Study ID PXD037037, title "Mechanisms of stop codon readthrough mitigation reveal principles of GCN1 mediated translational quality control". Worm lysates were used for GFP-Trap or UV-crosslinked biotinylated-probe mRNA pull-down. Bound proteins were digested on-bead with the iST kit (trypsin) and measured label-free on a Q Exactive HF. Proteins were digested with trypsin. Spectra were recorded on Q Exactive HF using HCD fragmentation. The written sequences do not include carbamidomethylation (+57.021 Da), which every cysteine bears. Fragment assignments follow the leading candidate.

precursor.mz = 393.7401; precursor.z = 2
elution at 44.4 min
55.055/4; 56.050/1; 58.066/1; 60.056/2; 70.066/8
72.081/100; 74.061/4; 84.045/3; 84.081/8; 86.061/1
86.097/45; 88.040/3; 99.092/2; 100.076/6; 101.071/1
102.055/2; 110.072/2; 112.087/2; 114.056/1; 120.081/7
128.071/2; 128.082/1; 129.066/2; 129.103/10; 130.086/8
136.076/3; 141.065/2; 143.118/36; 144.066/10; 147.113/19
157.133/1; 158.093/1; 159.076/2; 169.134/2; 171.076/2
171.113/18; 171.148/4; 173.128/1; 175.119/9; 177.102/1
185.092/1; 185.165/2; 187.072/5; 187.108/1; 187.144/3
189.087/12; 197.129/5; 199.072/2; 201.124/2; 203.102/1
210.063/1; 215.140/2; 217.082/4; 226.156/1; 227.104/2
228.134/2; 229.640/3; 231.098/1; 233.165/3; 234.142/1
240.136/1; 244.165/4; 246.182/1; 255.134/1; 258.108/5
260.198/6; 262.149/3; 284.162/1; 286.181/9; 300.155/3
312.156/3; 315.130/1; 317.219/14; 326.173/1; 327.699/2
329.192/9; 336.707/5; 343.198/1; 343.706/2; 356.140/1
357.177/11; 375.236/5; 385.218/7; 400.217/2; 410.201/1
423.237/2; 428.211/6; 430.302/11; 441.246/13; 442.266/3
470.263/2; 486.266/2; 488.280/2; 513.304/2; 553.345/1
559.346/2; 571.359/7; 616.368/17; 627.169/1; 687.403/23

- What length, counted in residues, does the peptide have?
  Residue count: 8.

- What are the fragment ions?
  72.08 immonium V | 84.05 immonium E-H2O | 84.08 immonium K-NH3 | 86.10 immonium L/I | 101.07 internal AG-CO | 102.06 immonium E | 129.07 internal AG | 129.10 y1-H2O | 130.09 y1-NH3 | 143.12 a2 | 147.11 y1 | 159.08 internal GE-CO | 171.11 b2 | 187.07 internal GE | 228.13 b3 | 258.11 internal AGE | 260.20 y2 | 300.16 internal GEI | 317.22 y3 | 357.18 b4 | 430.30 y4 | 442.27 a5 | 470.26 b5 | 559.35 y5 | 616.37 y6 | 687.40 y7

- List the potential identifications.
  VAGEIGIK
Conf.: 99%
Runners-up: none found

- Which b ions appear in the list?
  b2, b3, b4 and b5.

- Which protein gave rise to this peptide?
  formate--tetrahydrofolate ligase (CELE_K07E3.4, Q21284, Caenorhabditis elegans), residues 35 to 42.

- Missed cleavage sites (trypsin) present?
  None present.